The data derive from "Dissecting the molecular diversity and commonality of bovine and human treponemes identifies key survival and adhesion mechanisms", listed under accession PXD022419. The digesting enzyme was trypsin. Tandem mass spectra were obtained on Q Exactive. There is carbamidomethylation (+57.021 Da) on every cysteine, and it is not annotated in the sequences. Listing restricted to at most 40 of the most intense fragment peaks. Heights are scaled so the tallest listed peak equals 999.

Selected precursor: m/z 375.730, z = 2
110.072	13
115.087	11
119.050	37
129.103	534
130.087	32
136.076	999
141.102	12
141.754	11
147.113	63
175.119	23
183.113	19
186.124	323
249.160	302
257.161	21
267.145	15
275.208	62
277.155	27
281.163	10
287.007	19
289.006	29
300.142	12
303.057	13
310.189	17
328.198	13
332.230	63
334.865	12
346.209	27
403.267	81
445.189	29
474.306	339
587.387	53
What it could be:
1. YLAAGKK (99%)
PTMs: none; Matched intensity: 90%; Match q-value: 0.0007; Precursor neutral mass: 749.445 Da; Order taken from the database: none
What each peak is: 129.103 is y1-H2O | 130.087 is y1-NH3 | 136.076 is immonium Y | 147.113 is y1 | 186.124 is int(GK) | 249.160 is a2 | 257.161 is int(AGK) | 275.208 is y2 | 277.155 is b2 | 328.198 is int(AAGK) | 332.230 is y3 | 403.267 is y4 | 474.306 is y5 | 587.387 is y6